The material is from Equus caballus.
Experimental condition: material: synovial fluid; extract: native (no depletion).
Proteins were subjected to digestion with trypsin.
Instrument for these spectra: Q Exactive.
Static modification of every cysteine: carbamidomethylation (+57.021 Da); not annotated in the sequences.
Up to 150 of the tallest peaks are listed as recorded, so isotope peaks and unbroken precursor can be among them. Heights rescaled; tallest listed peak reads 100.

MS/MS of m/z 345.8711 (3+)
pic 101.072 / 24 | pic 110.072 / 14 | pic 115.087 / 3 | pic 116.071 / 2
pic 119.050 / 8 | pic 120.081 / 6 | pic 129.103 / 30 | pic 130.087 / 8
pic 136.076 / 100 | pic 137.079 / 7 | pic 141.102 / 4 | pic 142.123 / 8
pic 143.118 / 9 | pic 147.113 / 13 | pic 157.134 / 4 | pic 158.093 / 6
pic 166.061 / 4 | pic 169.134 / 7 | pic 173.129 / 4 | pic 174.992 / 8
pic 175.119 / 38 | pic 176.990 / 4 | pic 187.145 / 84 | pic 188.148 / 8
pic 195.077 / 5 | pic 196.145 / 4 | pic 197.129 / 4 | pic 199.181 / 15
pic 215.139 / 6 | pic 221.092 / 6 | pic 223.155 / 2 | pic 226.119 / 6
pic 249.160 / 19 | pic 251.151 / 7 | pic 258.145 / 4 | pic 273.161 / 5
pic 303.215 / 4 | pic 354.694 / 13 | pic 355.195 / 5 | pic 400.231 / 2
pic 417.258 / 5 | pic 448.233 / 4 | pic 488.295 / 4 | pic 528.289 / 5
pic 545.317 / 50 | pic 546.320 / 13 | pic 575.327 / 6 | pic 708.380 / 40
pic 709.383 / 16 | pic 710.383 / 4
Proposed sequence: TLIYGANKR - 0.99
Formula: C46H78N14O13 | Calculated monoisotopic mass: 1034.5873 Da | Precursor error: +4.0 ppm | Matched intensity: 65% | Backbone bonds with an ion: 7 of 8 | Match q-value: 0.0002 | Source protein: Immmunoglobulin lambda light chain variable region (IGL, A0A0A1E955) | Protein positions: 67-75 | Measured neutral mass: 1034.591 Da
Fragment annotation:
- Y immonium, 136.076
- a2, 187.145
- y5, 545.317
- y6, 708.380
- y1, 175.119
- y6 M+1, 709.383
- y6^2+, 354.694
- y5 M+1, 546.320
- a2 M+1, 188.148
- Y immonium M+1, 137.079
- b2, 215.139
- y1-NH3, 158.093
- YG internal, 221.092
- y6^2+ M+1, 355.195
- y5-NH3, 528.289
- y5^2+, 273.161
- y3, 417.258
- y6 M+2, 710.383
- y2, 303.215
- b2-H2O, 197.129
- y4, 488.295
- y3-NH3, 400.231